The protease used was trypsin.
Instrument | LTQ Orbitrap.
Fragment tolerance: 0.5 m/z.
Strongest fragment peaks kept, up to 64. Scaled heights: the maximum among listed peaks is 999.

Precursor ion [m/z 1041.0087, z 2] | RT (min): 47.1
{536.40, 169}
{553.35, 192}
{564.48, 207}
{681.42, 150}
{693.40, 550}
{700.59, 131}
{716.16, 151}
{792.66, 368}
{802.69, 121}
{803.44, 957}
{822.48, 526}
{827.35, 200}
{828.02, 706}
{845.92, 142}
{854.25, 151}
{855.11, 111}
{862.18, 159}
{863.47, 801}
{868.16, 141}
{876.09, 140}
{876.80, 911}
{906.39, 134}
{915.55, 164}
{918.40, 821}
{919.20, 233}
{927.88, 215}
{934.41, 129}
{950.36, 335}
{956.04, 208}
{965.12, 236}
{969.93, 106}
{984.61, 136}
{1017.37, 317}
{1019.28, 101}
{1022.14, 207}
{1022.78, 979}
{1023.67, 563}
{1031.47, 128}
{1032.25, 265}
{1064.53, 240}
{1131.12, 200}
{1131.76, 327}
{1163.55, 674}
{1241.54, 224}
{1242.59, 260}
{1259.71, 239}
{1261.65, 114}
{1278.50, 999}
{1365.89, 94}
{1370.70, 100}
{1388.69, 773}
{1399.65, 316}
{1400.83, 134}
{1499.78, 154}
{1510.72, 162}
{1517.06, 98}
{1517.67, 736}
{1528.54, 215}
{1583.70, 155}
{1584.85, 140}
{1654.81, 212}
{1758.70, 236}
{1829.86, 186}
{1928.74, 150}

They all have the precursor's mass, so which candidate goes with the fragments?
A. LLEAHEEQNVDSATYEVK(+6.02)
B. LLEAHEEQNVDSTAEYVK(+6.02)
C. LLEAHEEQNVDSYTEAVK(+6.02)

C, peptide LLEAHEEQNVDSYTEAVK(+6.02).

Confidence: 0.99
Marked peaks: 553.35 [y5] | 716.16 [y6] | 803.44 [y7] | 918.40 [y8] | 1017.37 [y9] | 1131.76 [y10] | 1259.71 [y11] | 1388.69 [y12] | 1517.67 [y13] | 1654.81 [y14] | 828.02 [y14^2] | 863.47 [y15^2] | 927.88 [y16^2] | 984.61 [y17^2] | 564.48 [b5] | 693.40 [b6] | 822.48 [b7] | 950.36 [b8] | 1064.53 [b9] | 1163.55 [b10] | 1278.50 [b11] | 1528.54 [b13] | 1758.70 [b15] | 1829.86 [b16] | 915.55 [b16^2] | 1928.74 [b17] | 965.12 [b17^2] | 1241.54 [y11-18] | 1242.59 [y11-17] | 1370.70 [y12-18] | 1499.78 [y13-18] | 1261.65 [b11-17] | 1510.72 [b13-18] | 536.40 [a5 or y5-17] | 1032.25 [precursor-18^2]